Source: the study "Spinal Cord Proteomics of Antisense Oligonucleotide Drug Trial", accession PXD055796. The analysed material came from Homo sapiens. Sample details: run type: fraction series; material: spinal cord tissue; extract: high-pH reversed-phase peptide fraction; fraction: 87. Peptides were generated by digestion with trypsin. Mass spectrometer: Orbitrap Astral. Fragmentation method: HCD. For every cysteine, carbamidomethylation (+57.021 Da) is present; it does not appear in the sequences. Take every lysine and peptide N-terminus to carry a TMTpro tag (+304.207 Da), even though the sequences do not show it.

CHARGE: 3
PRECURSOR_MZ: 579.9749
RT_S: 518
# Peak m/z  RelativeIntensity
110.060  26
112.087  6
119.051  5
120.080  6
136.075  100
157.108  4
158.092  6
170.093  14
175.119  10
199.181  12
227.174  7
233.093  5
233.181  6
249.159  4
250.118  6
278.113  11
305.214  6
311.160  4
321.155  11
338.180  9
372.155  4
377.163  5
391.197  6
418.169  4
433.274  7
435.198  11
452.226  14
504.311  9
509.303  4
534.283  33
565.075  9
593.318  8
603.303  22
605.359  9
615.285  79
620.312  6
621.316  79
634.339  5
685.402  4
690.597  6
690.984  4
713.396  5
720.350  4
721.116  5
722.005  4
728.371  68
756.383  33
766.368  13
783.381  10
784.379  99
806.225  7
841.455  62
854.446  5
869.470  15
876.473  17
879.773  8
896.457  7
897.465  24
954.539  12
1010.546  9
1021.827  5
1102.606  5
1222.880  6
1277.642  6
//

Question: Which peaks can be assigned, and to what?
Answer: imm. Y = 136.075; b5 = 784.379; b4 = 621.316; y4 = 615.285; y5 = 728.371; y6 = 841.455; a5 = 756.383; b3 = 534.283; b6 = 897.465; b4-18 = 603.303; a6 = 869.470; y3 = 452.226; b5-18 = 766.368; internal-II-28 = 199.181; y7 = 954.539; y2-17 = 321.155; y3-17 = 435.198; internal-YN = 278.113; y1 = 175.119; y2 = 338.180; b7 = 1010.546; a4 = 593.318; internal-II = 227.174; internal-LYN = 391.197; intact tag = 305.214; y1-17 = 158.092; internal-YN-28 = 250.118; imm. R-17 = 112.087; y1-18 = 157.108

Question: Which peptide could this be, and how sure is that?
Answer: GGDSYIILYNYR
Confidence: 0.99
Lower-ranked matches: none in contention